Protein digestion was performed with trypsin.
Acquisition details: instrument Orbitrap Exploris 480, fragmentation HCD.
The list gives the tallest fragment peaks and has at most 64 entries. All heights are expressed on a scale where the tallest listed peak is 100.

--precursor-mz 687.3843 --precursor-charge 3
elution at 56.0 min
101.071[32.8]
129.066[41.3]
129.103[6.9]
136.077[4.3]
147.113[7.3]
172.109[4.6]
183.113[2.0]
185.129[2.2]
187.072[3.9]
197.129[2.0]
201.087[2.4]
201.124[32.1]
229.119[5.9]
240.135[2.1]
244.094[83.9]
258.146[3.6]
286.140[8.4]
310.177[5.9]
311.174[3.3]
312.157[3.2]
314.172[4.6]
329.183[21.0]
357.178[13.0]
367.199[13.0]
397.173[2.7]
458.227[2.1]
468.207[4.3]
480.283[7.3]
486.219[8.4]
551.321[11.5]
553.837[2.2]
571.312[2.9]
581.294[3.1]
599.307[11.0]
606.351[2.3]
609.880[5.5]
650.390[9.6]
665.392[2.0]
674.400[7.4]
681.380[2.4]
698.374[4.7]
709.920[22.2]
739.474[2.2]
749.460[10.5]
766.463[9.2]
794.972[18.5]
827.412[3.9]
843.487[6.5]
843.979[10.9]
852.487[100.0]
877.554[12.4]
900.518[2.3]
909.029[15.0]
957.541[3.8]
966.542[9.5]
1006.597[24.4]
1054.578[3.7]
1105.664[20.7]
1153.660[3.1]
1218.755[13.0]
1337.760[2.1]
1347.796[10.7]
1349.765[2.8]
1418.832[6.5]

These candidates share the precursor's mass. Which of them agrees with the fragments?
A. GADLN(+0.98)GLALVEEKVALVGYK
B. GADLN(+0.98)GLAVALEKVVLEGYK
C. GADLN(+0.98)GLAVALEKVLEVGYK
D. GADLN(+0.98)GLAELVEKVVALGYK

Option D, GADLN(+0.98)GLAELVEKVVALGYK.

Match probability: 0.99
Interpreted peaks: y16²⁺ 852.487, b3 244.094, b2 129.066, a2 101.071, internal DL-CO 201.124, y9 1006.597, y13²⁺ 709.920, a4 329.183, y10 1105.664, y15²⁺ 794.972, y17²⁺ 909.029, y11 1218.755, y3 367.199, b4 357.178, y8 877.554, y5 551.321, y16-NH3²⁺ 843.979, y12 1347.796, y7 749.460, y6 650.390, y18²⁺ 966.542, y14²⁺ 766.463, internal LN(+0.98)G 286.140, y12²⁺ 674.400, y1 147.113, y4 480.283, y1-H2O 129.103, y13 1418.832, y16-H2O²⁺ 843.487, internal DL 229.119, y2 310.177, y11²⁺ 609.880, internal LAE 314.172, imm. Y 136.077, internal AD 187.072, y18-H2O²⁺ 957.541, internal EK 258.146, p-H2O³⁺ 681.380, internal AE 201.087, y17³⁺ 606.351, y17-NH3²⁺ 900.518, internal LA 185.129, internal EK-H2O 240.135, y12-H2O²⁺ 665.392